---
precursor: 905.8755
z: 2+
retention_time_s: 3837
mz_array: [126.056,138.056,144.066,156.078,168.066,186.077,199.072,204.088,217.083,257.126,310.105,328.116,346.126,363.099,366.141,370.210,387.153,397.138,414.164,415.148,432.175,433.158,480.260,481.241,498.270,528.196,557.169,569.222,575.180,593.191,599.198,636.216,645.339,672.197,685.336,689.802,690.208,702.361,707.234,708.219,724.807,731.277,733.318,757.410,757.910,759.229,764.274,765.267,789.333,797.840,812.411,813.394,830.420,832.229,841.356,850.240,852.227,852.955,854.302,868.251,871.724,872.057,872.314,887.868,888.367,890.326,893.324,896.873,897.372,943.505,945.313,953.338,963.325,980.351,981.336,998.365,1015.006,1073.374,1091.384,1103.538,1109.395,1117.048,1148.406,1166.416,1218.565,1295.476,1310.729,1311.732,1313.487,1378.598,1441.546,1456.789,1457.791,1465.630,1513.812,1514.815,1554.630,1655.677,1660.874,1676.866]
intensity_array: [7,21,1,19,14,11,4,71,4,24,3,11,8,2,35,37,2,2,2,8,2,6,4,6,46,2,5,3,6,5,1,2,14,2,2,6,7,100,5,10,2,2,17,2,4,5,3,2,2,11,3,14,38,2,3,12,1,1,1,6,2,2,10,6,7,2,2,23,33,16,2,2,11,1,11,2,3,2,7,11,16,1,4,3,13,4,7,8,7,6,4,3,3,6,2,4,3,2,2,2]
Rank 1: ESESC(cam)DC(cam)LQGFQLTH
Confidence in the match: 0.99
PTMs: carbamidomethylation on C5 and carbamidomethylation on C7 | Monoisotopic mass: 1809.7298 Da | Explained intensity: 68% | Backbone bonds with an ion: 14 of 14
Ions assigned: y1+ 156.078 | b2-H2O+ 199.072 | b2+ 217.083 | y2+ 257.126 | b3-H2O+ 328.116 | b3+ 346.126 | internal SC(cam)D 363.099 | y3+ 370.210 | b4-H2O+ 415.148 | b4+ 433.158 | y4-H2O+ 480.260 | y4-NH3+ 481.241 | y4+ 498.270 | b5-H2O+ 575.180 | b5+ 593.191 | y5+ 645.339 | y6-NH3+ 685.336 | y11++ 689.802 | b6-H2O+ 690.208 | y6+ 702.361 | b6+ 708.219 | y12-NH3++ 724.807 | y12++ 733.318 | y13-NH3++ 789.333 | y13++ 797.840 | y7-H2O+ 812.411 | y7-NH3+ 813.394 | y7+ 830.420 | y14++ 841.356 | b7-H2O+ 850.240 | b7+ 868.251 | parent-H2O++ 896.873 | parent-NH3++ 897.372 | y8+ 943.505 | a8+ 953.338 | b8-H2O+ 963.325 | b8+ 981.336 | b9-H2O+ 1091.384 | y9+ 1103.538 | b9+ 1109.395 | b10-H2O+ 1148.406 | b10+ 1166.416 | y10+ 1218.565 | b11-H2O+ 1295.476 | b11+ 1313.487 | y11+ 1378.598 | b12+ 1441.546 | y12+ 1465.630 | b13+ 1554.630 | b14+ 1655.677

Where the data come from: enzyme=trypsin. Run on Orbitrap Fusion Lumos, fragmented with HCD.